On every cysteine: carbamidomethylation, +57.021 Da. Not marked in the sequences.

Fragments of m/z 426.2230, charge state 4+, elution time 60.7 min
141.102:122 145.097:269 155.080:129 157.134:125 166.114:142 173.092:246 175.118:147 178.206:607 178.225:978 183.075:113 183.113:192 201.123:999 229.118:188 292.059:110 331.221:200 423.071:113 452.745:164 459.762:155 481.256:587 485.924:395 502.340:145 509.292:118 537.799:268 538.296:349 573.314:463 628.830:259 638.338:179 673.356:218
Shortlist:
  DLQAEALCK[GG]LDRR | high
PTMs: a diglycine remnant of ubiquitin on K9
Formula: C69H120N24O24S
Calculated mass: 1700.8628 Da
Precursor error: +0.1 ppm
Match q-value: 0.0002
Protein's organism: Homo sapiens
Order not fixed by the main ion series: D1-L2, A4-E5, C8-L10
Labelled peaks:
141.102 122 ?
145.097 269 ?
155.080 129 ?
157.134 125 ?
166.114 142 y2²⁺
173.092 246 ?
175.118 147 y1
178.206 607 ?
178.225 978 ?
183.075 113 ?
183.113 192 ?
201.123 999 a2
229.118 188 b2
292.059 110 ?
331.221 200 y2
423.071 113 ?
452.745 164 ?
459.762 155 ?
481.256 587 y6²⁺
485.924 395 ?
502.340 145 ?
509.292 118 ?
537.799 268 y7²⁺
538.296 349 y7²⁺ M+1
573.314 463 y8²⁺
628.830 259 b10²⁺
638.338 179 ?
673.356 218 y10²⁺

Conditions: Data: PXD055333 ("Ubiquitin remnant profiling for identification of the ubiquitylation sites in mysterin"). Organism(s): Homo sapiens. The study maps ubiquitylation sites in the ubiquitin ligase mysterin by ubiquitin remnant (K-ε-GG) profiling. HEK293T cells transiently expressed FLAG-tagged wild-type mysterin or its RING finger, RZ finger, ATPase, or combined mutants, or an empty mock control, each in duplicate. Sample details: strain: HEK293T; material: cells; extract: K-ε-GG ubiquitin remnant peptide enrichment. The digesting enzyme was trypsin. The mass spectrometer used was Orbitrap Fusion Lumos, with HCD as the fragmentation method.